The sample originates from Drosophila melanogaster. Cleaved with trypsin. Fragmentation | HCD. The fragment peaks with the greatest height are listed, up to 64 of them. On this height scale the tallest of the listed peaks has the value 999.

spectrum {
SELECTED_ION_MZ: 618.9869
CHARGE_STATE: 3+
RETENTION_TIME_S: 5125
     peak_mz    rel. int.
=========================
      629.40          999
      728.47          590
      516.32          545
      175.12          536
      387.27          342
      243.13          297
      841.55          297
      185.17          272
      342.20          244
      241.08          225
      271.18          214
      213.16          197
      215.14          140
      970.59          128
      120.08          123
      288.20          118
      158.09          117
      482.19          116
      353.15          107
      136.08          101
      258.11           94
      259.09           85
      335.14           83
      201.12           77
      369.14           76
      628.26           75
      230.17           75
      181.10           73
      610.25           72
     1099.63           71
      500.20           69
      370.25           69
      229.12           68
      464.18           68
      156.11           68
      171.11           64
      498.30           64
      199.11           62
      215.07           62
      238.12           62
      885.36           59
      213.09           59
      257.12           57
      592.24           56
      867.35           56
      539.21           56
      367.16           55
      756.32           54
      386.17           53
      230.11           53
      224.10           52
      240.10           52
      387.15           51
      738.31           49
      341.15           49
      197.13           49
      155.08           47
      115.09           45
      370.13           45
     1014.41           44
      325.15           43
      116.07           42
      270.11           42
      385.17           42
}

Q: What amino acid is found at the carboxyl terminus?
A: R = arginine.

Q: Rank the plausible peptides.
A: DGPTEGAQEELVLEVLR (99%)

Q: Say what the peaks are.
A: y5 (629.40) | y6 (728.47) | y4 (516.32) | y1 (175.12) | y3 (387.27) | int EL (243.13) | y7 (841.55) | int LV-CO (185.17) | int ELV (342.20) | int EE-H2O (241.08) | y2-NH3 (271.18) | int LV (213.16) | int EL-CO (215.14) | y8 (970.59) | y2 (288.20) | y1-NH3 (158.09) | b5-H2O (482.19) | b4-H2O (353.15) | int QE (258.11) | int EE (259.09) | int EV-CO (201.12) | int QEE-H2O (369.14) | b7 (628.26) | int PT-H2O (181.10) | b7-H2O (610.25) | y9 (1099.63) | b5 (500.20) | y3-NH3 (370.25) | int EV (229.12) | int PT-CO (171.11) | y4-H2O (498.30) | int PT (199.11) | b9 (885.36) | int GAQ (257.12) | b9-H2O (867.35) | b6-H2O (539.21) | b8 (756.32) | int EGAQ (386.17) | int QE-CO (230.11) | int QE-H2O (240.10) | int QEE (387.15) | b8-H2O (738.31) | int GP (155.08) | b10 (1014.41) | b3 (270.11) | int GPTE (385.17)

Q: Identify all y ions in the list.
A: y1, y2, y3, y4, y5, y6, y7, y8 and y9.

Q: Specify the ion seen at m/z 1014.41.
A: The identity of the m/z 1014.41 peak is b10: the first 10 residues (DGPTEGAQEE), charge 1+.

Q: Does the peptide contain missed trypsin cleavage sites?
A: None.

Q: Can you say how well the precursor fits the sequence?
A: +1.0 ppm, based on a calculated m/z of 618.9863.